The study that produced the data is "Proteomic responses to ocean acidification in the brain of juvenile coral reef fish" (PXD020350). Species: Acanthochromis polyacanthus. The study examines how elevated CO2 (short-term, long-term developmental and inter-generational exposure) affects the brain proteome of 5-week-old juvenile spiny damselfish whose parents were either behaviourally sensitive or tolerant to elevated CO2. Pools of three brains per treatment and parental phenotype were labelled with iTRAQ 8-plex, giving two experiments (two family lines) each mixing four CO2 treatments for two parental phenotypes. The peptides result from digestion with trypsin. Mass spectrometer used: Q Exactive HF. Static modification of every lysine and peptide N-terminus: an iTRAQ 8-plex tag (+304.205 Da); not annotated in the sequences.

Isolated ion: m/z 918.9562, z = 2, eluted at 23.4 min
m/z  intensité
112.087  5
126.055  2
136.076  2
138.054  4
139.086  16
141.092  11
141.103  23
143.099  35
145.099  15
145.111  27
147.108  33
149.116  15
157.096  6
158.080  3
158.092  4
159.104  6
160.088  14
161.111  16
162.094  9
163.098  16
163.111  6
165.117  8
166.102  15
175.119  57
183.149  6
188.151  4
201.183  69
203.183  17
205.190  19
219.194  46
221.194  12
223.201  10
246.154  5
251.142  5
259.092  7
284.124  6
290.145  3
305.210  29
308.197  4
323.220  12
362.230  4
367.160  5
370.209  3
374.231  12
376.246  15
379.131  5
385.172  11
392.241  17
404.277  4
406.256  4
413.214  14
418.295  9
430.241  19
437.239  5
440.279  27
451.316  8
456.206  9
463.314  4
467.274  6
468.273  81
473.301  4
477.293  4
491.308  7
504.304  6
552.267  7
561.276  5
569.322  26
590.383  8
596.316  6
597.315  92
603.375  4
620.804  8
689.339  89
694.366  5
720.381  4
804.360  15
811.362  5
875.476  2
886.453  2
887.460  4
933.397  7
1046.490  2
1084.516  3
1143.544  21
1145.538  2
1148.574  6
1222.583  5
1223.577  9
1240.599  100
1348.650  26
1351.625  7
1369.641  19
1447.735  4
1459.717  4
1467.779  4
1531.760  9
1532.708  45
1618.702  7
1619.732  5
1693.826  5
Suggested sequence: YEPPIEDGAMPSAR (confidence 99%)
Modified residues: only the fixed ones | Molecular formula: C73[13C]7H125N20[15N]O26S | Monoisotopic mass: 1835.9031 Da | Mass error: -2.8 ppm | Explained intensity: 46% | Bond coverage: 11 of 13 | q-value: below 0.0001 | Stretches of unproven order: G8-A9, P11-S12
Assigned peaks: immonium R-NH3 112.087, immonium Y 136.076, y1-NH3 158.092, y1 175.119, y2 246.154, cleaved tag 305.210, internal PPI 308.197, y4-NH3 413.214, y4 430.241, internal EPPI 437.239, a1 440.279, b1 468.273, internal PPIED 552.267, y5 561.276, a2 569.322, b2 597.315, y12++ 620.804, y7 689.339, b3 694.366, y8 804.360, y9 933.397, y10 1046.490, y11 1143.544, b7 1148.574, y12-H2O 1222.583, y12-NH3 1223.577, y12 1240.599, y13-H2O 1351.625, y13 1369.641